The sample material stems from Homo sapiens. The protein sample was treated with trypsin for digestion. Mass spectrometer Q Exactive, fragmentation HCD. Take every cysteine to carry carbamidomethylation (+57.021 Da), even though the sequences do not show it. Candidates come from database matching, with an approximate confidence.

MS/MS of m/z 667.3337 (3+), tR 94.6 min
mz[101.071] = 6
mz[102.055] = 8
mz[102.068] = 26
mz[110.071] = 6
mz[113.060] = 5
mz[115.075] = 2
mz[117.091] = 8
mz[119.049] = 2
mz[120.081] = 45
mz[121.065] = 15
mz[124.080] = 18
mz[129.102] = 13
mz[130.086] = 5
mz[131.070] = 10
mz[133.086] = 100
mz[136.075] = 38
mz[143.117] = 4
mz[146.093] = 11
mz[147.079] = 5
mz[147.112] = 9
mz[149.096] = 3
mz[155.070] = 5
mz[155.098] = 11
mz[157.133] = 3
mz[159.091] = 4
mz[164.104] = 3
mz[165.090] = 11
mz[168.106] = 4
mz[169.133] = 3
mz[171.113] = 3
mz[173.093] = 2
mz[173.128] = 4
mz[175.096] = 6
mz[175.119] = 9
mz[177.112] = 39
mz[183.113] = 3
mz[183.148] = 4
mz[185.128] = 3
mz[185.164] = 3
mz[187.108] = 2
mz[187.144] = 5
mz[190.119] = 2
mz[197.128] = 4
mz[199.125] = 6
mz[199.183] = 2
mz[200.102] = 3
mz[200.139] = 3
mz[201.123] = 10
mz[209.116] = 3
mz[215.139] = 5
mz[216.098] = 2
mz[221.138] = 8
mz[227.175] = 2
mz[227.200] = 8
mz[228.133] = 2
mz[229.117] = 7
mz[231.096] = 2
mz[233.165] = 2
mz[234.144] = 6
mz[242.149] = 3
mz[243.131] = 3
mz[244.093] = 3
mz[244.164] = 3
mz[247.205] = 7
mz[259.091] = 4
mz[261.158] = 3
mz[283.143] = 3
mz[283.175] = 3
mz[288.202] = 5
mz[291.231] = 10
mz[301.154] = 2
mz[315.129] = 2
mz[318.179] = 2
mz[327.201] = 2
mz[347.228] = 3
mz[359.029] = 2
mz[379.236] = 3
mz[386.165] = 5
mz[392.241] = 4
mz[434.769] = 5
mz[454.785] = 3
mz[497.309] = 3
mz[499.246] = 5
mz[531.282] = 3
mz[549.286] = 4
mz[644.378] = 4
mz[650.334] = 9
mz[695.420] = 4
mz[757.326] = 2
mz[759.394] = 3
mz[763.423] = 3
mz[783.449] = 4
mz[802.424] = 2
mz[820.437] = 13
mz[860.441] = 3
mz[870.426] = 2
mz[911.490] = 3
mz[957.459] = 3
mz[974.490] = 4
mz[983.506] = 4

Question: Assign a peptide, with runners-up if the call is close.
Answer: IDAQAIEEFYGLTSDISK
Probability correct: 99%
Other contenders: none

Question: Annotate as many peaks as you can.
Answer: {"147.112": "y1 +K", "234.144": "y2 +S", "347.228": "y3 +I", "549.286": "y5 +SD", "650.334": "y6 +T", "763.423": "y7 +L", "820.437": "y8 +G", "983.506": "y9 +Y", "229.117": "b2 +ID", "499.246": "b5 +AQA", "870.426": "b8 +IEE", "129.102": "y1-H2O", "130.086": "y1-NH3", "531.282": "y5-H2O", "802.424": "y8-H2O", "201.123": "a2", "315.129": "internal DAQ", "386.165": "internal DAQA", "101.071": "immonium Q", "102.055": "immonium E", "120.081": "immonium F", "136.075": "immonium Y"}